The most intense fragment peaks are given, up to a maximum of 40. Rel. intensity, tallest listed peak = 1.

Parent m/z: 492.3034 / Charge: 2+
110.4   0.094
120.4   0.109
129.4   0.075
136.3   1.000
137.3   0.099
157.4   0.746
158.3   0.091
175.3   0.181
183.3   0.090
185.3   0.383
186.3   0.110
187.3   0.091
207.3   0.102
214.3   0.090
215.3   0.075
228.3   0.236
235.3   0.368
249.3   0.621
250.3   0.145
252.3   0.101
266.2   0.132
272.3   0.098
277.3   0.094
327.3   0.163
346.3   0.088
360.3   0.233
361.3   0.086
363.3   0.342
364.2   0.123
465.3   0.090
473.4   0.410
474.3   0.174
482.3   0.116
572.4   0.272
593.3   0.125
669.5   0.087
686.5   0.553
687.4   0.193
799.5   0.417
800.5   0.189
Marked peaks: y1 = 175.3, y3 = 360.3, y4 = 473.4, y5 = 572.4, y6 = 686.5, y7 = 799.5, b2 = 185.3, y2-NH3 = 272.3, y6-NH3 = 669.5, a2 = 157.4, y4 isotope = 474.3, y6 isotope = 687.4, y7 isotope = 800.5
Potential peptides: {"AIINVLANR": "very strong, 99%"}
Theoretical neutral mass: 982.5924 Da
Bond coverage: 6 of 8
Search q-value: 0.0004
Source protein: Annexin (LOC409068, A0A7M7LS63)
Residues: 228-236

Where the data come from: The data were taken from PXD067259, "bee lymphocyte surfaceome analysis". Species: Apis mellifera. Conditions of this sample: material: hemocytes; extract: cell-surface tryptic shaving peptides. The protein sample was treated with trypsin for digestion. Mass spectrometer Orbitrap Exploris 240, fragmentation HCD. Low-resolution MS/MS; allow 0.5 m/z on fragment masses.